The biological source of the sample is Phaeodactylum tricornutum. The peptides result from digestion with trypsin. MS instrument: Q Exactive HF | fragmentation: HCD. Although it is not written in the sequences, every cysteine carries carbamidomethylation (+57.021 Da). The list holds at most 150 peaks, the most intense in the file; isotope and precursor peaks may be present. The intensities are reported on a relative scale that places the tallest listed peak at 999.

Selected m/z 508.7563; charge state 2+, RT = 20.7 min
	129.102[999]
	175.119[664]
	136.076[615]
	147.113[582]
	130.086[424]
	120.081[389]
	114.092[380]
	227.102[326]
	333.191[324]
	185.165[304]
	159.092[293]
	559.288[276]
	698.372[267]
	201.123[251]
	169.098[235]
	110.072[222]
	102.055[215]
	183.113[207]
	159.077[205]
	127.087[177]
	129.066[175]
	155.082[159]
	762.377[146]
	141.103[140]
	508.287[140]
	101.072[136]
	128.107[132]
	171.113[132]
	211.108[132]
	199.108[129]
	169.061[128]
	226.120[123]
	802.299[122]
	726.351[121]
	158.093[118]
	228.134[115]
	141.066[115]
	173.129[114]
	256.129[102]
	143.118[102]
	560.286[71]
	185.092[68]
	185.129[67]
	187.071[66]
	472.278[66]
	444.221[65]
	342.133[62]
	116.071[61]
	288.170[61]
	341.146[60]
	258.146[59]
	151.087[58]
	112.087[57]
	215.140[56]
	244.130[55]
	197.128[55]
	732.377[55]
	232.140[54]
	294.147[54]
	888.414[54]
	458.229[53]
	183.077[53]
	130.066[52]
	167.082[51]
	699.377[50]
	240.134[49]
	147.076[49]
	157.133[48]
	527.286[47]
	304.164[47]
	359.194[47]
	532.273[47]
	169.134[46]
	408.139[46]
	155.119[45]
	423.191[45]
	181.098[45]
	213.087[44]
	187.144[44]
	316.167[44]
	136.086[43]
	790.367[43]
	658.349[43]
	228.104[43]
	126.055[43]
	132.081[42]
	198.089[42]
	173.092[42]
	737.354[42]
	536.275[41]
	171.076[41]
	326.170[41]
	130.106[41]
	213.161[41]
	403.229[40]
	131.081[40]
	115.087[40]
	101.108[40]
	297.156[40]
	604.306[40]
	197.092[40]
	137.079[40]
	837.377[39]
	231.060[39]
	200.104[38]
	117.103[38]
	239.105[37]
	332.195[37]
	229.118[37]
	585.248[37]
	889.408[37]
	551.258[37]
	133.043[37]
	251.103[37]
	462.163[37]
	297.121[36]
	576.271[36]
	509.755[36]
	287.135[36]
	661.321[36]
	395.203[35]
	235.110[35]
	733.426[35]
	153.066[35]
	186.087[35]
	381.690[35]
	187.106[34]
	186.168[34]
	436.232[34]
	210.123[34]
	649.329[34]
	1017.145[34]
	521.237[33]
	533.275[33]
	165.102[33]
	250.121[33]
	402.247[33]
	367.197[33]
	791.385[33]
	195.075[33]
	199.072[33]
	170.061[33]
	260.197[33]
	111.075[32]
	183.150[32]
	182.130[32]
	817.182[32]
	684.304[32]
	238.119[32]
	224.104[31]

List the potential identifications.
KDDVPEWK, probability 99%

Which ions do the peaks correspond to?
147.113 y1, 333.191 y2, 559.288 y4, 658.349 y5, 888.414 y7, 244.130 b2, 458.229 b4, 129.102 y1-H2O, 130.086 y1-NH3, 316.167 y2-NH3, 444.221 y3-H2O, 226.120 b2-H2O, 227.102 b2-NH3, 341.146 b3-H2O, 342.133 b3-NH3, 101.108 a1, 326.170 internal-VPE, 102.055 imm(E), 159.092 imm(W), 130.106 y1-H2O 13C, 228.104 b2-NH3 13C, 560.286 y4 13C